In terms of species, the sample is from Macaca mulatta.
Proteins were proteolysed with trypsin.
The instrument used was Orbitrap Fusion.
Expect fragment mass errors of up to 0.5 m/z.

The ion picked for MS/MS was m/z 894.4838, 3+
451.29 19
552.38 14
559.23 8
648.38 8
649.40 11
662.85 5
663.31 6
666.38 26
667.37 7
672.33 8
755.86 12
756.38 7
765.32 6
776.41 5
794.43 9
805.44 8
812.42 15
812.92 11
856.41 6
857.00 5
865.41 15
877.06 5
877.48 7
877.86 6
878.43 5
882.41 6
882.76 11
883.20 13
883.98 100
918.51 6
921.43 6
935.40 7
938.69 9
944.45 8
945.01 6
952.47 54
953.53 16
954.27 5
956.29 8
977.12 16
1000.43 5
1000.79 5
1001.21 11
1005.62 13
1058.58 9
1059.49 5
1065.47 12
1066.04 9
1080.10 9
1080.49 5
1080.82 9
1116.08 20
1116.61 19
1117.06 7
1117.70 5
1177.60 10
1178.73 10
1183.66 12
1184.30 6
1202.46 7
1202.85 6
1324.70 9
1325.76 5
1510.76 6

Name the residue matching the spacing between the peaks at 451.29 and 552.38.
A difference of 101.09 is observed; it matches threonine (T), residue mass 101.05.

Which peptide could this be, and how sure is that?
* (tmtpro)-TLQGTFPGAFGELYTQNTK(tmtpro) [0.99]

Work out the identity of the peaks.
{"y1": 451.29, "y2": 552.38, "y3": 666.38, "y4": 794.43, "y6": 1058.58, "y13^2": 865.41, "b5": 805.44, "b6": 952.47, "b9": 1177.60, "b10": 1324.70, "b10^2": 662.85, "b12": 1510.76, "b12^2": 755.86, "b13^2": 812.42, "b15^2": 944.45, "b17^2": 1065.47, "b18^2": 1116.08, "y3-H2O": 648.38, "y3-NH3": 649.40, "y4-H2O": 776.41, "y5-H2O": 877.48, "y13-H2O^2": 856.41, "y3 isotope": 667.37, "b6 isotope": 953.53, "y6 isotope": 1059.49, "b10 isotope": 1325.76}

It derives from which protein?
Glypican-1 (GPC1, A0A5F7ZKH7), residues 347 to 365; it is shared, with other genes numbering 1.